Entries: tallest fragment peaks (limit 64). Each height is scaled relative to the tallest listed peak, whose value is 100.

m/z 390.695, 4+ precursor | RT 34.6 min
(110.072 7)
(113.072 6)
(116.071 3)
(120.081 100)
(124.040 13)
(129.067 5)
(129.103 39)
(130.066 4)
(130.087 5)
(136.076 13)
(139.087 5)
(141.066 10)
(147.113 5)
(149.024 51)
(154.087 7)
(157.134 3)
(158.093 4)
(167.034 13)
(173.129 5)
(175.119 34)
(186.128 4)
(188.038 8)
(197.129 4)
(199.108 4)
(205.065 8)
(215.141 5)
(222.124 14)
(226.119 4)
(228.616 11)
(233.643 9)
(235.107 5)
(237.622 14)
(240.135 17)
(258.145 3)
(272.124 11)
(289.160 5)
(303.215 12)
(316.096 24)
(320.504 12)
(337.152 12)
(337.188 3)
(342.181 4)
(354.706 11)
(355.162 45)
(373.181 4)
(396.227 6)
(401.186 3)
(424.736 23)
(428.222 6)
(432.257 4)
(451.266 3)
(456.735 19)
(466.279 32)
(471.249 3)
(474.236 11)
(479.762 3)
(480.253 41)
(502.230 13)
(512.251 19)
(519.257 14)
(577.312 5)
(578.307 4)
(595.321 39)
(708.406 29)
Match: EKDFQGM(ox)LEYKR, very high, 99%
Modifications: oxidation on M7
Chemical formula: C68H106N18O22S
Protein: Unconventional myosin-Va (Myo5a, Q99104)
Precursor neutral mass: 1558.751 Da
What each peak is: y1 175.119, y2 303.215, y3 466.279, y3(2+) 233.643, y4 595.321, y5 708.406, y5(2+) 354.706, y6(2+) 428.222, y7(2+) 456.735, b2 258.145, y1-17 158.093, y4-18 577.312, y4-18(2+) 289.160, y6-64(2+) 396.227, y7-64(2+) 424.736, y8-17(2+) 512.251, b2-18 240.135, b3-18 355.162, b4-18 502.230, int GM(ox) 205.065, int KDFQ 519.257, immonium F 120.081, immonium Y 136.076

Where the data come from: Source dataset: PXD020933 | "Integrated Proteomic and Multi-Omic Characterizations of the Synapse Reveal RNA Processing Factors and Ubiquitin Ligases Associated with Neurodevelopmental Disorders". The study covers Homo sapiens and Mus musculus. Experimental condition: material: cortex; genotype: wild type; treatment: immunoprecipitation with anti-CUL3; time: adult; extract: immunoprecipitate. Enzyme used for proteolysis: trypsin. Setup: Q Exactive, HCD.